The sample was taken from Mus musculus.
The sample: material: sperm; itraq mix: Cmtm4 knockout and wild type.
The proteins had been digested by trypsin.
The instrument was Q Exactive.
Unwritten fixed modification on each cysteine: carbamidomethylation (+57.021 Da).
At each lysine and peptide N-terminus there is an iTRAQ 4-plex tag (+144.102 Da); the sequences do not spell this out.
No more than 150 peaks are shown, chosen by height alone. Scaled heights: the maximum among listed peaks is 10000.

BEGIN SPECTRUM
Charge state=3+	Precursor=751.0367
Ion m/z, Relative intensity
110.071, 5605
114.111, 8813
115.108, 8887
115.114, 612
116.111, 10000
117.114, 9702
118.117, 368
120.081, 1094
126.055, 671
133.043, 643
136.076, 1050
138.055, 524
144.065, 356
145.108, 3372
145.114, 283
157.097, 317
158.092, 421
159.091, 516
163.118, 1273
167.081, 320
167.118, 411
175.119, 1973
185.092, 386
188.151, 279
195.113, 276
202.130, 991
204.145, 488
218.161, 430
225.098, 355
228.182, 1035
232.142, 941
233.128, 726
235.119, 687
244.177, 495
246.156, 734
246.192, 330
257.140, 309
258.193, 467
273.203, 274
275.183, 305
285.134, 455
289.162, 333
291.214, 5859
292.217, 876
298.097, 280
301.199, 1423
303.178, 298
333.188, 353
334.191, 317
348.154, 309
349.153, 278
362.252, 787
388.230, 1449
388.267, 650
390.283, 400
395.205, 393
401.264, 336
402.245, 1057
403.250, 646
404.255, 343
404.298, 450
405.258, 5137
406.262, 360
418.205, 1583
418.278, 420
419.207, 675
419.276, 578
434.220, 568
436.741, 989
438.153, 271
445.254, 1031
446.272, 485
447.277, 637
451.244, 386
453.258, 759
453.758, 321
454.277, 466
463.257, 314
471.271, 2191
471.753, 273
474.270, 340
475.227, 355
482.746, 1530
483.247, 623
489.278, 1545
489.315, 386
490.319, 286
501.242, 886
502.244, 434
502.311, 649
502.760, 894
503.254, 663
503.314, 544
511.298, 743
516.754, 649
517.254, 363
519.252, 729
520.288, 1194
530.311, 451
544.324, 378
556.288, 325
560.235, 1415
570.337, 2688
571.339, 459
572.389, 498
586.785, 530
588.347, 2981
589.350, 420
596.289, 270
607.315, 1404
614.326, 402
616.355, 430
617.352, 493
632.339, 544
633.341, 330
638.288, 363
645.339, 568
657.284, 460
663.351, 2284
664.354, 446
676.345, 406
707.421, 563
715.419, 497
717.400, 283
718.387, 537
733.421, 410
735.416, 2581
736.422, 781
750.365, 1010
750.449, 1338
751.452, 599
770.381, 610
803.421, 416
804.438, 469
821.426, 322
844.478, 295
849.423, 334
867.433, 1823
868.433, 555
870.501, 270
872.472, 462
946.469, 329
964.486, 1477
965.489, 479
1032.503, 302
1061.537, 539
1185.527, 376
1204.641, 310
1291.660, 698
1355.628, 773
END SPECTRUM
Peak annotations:
| m/z | ion |
|---|---|
| 110.071 | Imm-H |
| 114.111 | reporter |
| 115.108 | reporter |
| 115.114 | reporter |
| 116.111 | reporter |
| 117.114 | reporter |
| 118.117 | reporter iso1 |
| 120.081 | Imm-F |
| 133.043 | Imm-C(cam) |
| 136.076 | Imm-Y |
| 145.108 | intact tag |
| 157.097 | internal SP-CO |
| 167.081 | internal SP-H2O |
| 167.118 | internal PP-CO |
| 185.092 | internal SP |
| 195.113 | internal PP |
| 202.130 | b1 |
| 257.140 | internal FH-CO |
| 273.203 | a2 |
| 285.134 | internal FH |
| 291.214 | y1 |
| 292.217 | y1 iso1 |
| 298.097 | internal HC |
| 301.199 | b2 |
| 348.154 | internal PYS |
| 388.230 | b3 |
| 405.258 | y2 |
| 406.262 | y2 iso1 |
| 434.220 | y6^2+ |
| 436.741 | b7^2+ |
| 471.271 | b4-H2O |
| 482.746 | y7^2+ |
| 483.247 | y7^2+ iso1 |
| 489.278 | b4 |
| 503.254 | y3-NH3 |
| 516.754 | b8^2+ |
| 517.254 | b8^2+ iso1 |
| 520.288 | y3 |
| 560.235 | internal PPYSN(deam) |
| 570.337 | b5-H2O |
| 571.339 | b5-H2O iso1 |
| 586.785 | b10-H2O^2+ |
| 588.347 | b5 |
| 589.350 | b5 iso1 |
| 607.315 | y4 |
| 657.284 | internal PPPYSN(deam) |
| 707.421 | a6 |
| 717.400 | b6-H2O |
| 735.416 | b6 |
| 736.422 | b6 iso1 |
| 770.381 | y5 |
| 844.478 | a7 |
| 849.423 | y6-H2O |
| 867.433 | y6 |
| 868.433 | y6 iso1 |
| 872.472 | b7 |
| 946.469 | y7-H2O |
| 964.486 | y7 |
| 965.489 | y7 iso1 |
| 1032.503 | b8 |
| 1061.537 | y8 |
Proposed peptides:
- GVSTVFHCASPPPYSN(deam)NK	95%
PTMs: deamidation on N16
Molecular formula: C94[13C]6H151N25[15N]2O30S
Matched intensity: 67%
Bonds covered: 16 of 17
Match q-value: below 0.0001
Protein match: Sterol-4-alpha-carboxylate 3-dehydrogenase, decarboxylating (Nsdhl, Q9R1J0)
Residues: 86-103
Species: Mus musculus
Observed mass: 2250.088 Da
Residues whose order the peaks leave open: A9-S10